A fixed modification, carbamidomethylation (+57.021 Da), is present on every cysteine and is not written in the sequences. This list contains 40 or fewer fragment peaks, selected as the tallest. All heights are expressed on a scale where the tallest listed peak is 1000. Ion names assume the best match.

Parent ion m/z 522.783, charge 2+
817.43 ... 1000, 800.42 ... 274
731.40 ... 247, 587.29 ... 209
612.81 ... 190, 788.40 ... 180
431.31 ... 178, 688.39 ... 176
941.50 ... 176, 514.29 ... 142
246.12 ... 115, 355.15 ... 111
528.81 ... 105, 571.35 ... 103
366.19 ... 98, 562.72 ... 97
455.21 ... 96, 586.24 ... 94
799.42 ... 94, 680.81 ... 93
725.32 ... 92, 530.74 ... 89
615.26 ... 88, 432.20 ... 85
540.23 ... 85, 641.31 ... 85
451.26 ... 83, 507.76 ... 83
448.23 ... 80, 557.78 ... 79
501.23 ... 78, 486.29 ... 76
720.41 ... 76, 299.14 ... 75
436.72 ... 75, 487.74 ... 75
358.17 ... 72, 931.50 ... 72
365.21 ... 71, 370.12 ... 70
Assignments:
y6+ 688.39
y7+ 817.43
b5+ 615.26
y7-H2O+ 799.42
Possible sequences:
* NLEEEIGIK (prob. 0.90)
Modified residues: none
Calculated monoisotopic mass: 1043.5499 Da
Intensity explained: 25%
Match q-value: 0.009
Residues the ladder does not order: N1-L2, I6-K9

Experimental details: Species sampled: Flavobacterium johnsoniae. Experimental condition: medium: CYE medium. The sample was digested using trypsin. The mass spectrometer was timsTOF Pro.